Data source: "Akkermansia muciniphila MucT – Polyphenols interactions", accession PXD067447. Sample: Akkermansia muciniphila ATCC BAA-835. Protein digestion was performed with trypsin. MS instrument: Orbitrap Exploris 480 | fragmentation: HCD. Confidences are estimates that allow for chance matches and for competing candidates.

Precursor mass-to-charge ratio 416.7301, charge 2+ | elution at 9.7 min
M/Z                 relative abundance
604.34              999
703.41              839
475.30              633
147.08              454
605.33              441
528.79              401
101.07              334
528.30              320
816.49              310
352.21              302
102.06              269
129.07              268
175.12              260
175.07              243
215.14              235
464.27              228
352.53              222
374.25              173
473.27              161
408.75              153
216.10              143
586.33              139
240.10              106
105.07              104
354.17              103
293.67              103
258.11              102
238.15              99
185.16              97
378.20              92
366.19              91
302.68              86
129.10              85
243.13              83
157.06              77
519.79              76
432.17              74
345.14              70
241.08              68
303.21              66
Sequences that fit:
1) GAVNISGSK [90%]
Modified residues: none
Calculated mass: 831.4450 Da
Explained intensity: 15%
Backbone bonds with an ion: 3 of 8
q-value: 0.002
Source protein: UDP-N-acetylglucosamine 1-carboxyvinyltransferase (murA, B2UNJ3)
Protein positions: 14-22
Assignments: 101.07 [a2], 129.07 [b2], 129.10 [y1-H2O], 378.20 [y4], 473.27 [y5-H2O], 605.33 [y6]
Probable co-eluting peptide: SSQEIVETAKR, 3+, precursor 416.56. Ions: 175.07 [b2], 175.12 [y1], 303.21 [y2], 374.25 [y3], 432.17 [b4], 475.30 [y4], 604.34 [y5], 703.41 [y6], 816.49 [y7]